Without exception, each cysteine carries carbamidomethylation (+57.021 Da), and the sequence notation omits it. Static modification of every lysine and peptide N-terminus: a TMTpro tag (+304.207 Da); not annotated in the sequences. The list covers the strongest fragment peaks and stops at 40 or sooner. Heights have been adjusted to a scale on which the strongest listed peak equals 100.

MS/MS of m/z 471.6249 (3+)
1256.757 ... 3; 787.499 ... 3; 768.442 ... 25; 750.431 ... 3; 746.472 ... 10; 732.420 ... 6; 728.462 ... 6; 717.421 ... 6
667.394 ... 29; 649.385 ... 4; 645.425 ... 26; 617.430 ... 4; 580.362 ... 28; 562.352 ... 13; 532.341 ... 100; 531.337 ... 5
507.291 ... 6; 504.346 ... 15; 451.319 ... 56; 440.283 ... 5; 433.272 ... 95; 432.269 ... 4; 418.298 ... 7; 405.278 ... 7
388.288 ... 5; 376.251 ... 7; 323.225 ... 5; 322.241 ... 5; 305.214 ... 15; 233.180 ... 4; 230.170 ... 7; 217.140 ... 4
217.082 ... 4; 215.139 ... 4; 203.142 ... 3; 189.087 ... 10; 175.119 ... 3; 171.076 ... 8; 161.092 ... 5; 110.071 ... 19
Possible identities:
1) QVLTSEK - 99%
Mods: only the fixed ones | Calculated mass: 1411.8532 Da | Error: -0.2 ppm | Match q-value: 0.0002 | From protein: Complement C3 (C3, P01026) | Taxon: Rattus norvegicus | Measured neutral mass: 1411.853 Da | Order not fixed by the main ion series: none
What each peak is: 451.319 is y1, 580.362 is y2, 667.394 is y3, 768.442 is y4, 433.272 is b1, 532.341 is b2, 645.425 is b3, 746.472 is b4, 562.352 is y2-H2O, 649.385 is y3-H2O, 750.431 is y4-H2O, 728.462 is b4-H2O, 405.278 is a1, 504.346 is a2, 617.430 is a3, 161.092 is int. TS-CO, 171.076 is int. TS-H2O, 189.087 is int. TS, 215.139 is int. LT, 217.082 is int. SE, 305.214 is whole tag

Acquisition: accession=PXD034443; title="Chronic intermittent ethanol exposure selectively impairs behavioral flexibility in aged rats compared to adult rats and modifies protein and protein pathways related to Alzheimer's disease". The sample originates from Rattus norvegicus. Cleavage enzyme: trypsin. The measurements were made on Q Exactive HF.